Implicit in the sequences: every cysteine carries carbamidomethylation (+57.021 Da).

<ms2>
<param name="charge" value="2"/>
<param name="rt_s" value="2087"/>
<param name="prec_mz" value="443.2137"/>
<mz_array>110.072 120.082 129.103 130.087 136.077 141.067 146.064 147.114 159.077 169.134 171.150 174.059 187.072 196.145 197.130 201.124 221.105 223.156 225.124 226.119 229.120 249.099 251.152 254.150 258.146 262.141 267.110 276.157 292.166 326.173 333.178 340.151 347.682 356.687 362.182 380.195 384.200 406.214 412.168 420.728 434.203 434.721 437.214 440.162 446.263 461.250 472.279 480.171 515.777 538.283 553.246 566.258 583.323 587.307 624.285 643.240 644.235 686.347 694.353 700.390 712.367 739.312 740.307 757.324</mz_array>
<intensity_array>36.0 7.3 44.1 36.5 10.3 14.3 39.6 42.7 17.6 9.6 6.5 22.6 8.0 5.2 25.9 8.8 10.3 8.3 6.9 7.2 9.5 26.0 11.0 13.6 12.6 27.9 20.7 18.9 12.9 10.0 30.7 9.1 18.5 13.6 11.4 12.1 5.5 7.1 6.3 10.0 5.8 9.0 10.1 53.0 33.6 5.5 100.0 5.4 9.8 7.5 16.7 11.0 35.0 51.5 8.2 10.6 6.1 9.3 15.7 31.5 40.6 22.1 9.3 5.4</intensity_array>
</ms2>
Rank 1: (+42.01)-MEHIADK 0.99
Share of listed intensity explained: 59% | Cleavages seen: 6 of 6 | Source protein: ATP-sensitive inward rectifier potassium channel 10 (KCNJ10, P78508) | Residues: 41-47 | Protein's organism: Homo sapiens | Precursor neutral mass: 884.413 Da | Residues whose order the peaks leave open: none
Assignments:
b3: 440.162
y1-H2O: 129.103
y1: 147.114
y6: 712.367
a1: 146.064
y1-NH3: 130.087
imm. H: 110.072
y5: 583.323
y4: 446.263
y3: 333.178
y2: 262.141
int. EH-H2O: 249.099
b1: 174.059
b6: 739.312
int. EH: 267.110
y6-H2O++: 347.682
int. AD-CO: 159.077
b4: 553.246
y6-H2O: 694.353
y6++: 356.687
y5++: 292.166
int. EHI: 380.195
int. EHI-H2O: 362.182
int. HI: 251.152
int. HIAD: 437.214
int. HI-CO: 223.156
b5: 624.285
int. AD: 187.072
a3: 412.168
p-H2O++: 434.203

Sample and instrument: The sample is from Homo sapiens. The proteins underwent trypsin digestion. Ions fragmented via HCD.